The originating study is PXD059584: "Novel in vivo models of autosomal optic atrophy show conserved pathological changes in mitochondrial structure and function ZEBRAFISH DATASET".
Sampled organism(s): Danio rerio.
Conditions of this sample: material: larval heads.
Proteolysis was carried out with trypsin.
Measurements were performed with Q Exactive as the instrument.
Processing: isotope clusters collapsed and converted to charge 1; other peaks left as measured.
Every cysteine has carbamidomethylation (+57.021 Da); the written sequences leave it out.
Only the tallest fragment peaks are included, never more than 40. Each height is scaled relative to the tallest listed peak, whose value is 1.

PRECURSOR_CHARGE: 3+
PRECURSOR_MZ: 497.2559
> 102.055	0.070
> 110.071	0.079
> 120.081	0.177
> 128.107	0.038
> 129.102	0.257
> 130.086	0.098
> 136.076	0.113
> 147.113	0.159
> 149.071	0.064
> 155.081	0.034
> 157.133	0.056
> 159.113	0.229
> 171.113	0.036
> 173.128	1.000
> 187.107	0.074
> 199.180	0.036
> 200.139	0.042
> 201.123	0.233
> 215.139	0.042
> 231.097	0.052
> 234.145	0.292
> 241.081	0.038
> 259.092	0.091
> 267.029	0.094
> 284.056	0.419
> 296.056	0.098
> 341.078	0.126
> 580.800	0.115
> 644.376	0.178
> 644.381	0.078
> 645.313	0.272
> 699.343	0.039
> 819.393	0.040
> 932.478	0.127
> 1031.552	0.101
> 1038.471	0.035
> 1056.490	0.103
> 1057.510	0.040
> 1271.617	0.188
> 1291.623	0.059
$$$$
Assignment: SLEEVIERANDSK [confident]
PTMs: none | Chemical formula: C61H104N18O25 | Theoretical neutral mass: 1488.7420 Da | Share of listed intensity explained: 58% | Cleavages seen: 7 of 12 | Order taken from the database: S1-L2, E7-D11
Peaks accounted for: 147.113 y1+, 234.145 y2+, 819.393 y7+, 932.478 y8+, 1031.552 y9+, 580.800 y10++, 645.313 y11++, 201.123 b2+, 129.102 y1-H2O+, 130.086 y1-NH3+, 1271.617 y11-H2O+, 173.128 a2+, 231.097 internal EE-CO, 241.081 internal EE-H2O, 259.092 internal EE, 102.055 imm E